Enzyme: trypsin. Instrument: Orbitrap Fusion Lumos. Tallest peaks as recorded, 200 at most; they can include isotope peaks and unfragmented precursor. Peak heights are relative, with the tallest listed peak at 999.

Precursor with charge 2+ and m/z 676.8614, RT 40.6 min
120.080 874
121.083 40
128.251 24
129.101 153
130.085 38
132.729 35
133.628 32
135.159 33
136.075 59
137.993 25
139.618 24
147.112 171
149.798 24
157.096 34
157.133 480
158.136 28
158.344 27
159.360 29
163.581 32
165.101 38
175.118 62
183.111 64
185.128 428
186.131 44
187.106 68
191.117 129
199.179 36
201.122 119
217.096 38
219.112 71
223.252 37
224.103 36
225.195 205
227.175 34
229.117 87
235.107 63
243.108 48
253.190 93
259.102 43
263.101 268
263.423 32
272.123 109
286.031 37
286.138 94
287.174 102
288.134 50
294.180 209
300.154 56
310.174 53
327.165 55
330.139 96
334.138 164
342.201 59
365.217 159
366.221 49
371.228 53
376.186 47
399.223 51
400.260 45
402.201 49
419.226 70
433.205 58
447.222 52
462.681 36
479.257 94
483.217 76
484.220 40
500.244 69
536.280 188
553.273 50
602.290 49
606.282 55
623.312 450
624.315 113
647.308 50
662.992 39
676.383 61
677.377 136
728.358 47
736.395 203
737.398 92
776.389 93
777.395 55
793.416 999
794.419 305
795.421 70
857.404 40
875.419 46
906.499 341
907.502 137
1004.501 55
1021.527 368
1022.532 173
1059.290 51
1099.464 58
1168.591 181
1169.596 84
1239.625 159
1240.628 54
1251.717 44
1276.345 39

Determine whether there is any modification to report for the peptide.
Yes. Modification list: deamidation on N4.

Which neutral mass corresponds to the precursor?
Computed: 1351.708 Da. Method: (m/z − 1.00728) × 2.

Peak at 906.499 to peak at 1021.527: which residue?
The difference is 115.028, which corresponds to asparagine (N) with deamidation, residue mass 115.027.

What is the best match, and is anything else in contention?
IAFN[+0.9840]LGLSGNAFK - secure

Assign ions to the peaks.
147.112 = y1, 294.180 = y2, 365.217 = y3, 479.257 = y4, 536.280 = y5, 623.312 = y6, 736.395 = y7, 793.416 = y8, 906.499 = y9, 1021.527 = y10, 1168.591 = y11, 1239.625 = y12, 185.128 = b2, 447.222 = b4, 129.101 = y1-18, 130.085 = y1-17, 606.282 = y6-17, 776.389 = y8-17, 1004.501 = y10-17, 157.133 = a2, 419.226 = a4, 183.111 = int(LS-18), 191.117 = int(AF-28), 201.122 = int(LS), 219.112 = int(AF), 229.117 = int(N[+0.9840]L), 235.107 = int(FN[+0.9840]-28), 243.108 = int(GNA), 259.102 = int(SGN), 263.101 = int(FN[+0.9840]), 286.138 = int(N[+0.9840]LG), 330.139 = int(SGNA), 334.138 = int(AFN[+0.9840]), 371.228 = int(LGLS), 376.186 = int(FN[+0.9840]L), 399.223 = int(N[+0.9840]LGL), 433.205 = int(FN[+0.9840]LG), 120.080 = immonium F, 121.083 = immonium F 13C, 158.136 = a2 13C, 186.131 = b2 13C, 366.221 = y3 13C, 624.315 = y6 13C, 737.398 = y7 13C, 777.395 = y8-17 13C, 794.419 = y8 13C, 795.421 = y8 13C2, 907.502 = y9 13C, 1022.532 = y10 13C, 1169.596 = y11 13C, 1240.628 = y12 13C

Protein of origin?
Succinate--CoA ligase [ADP-forming] subunit beta (sucC, A5FHX8), residues 172 to 184.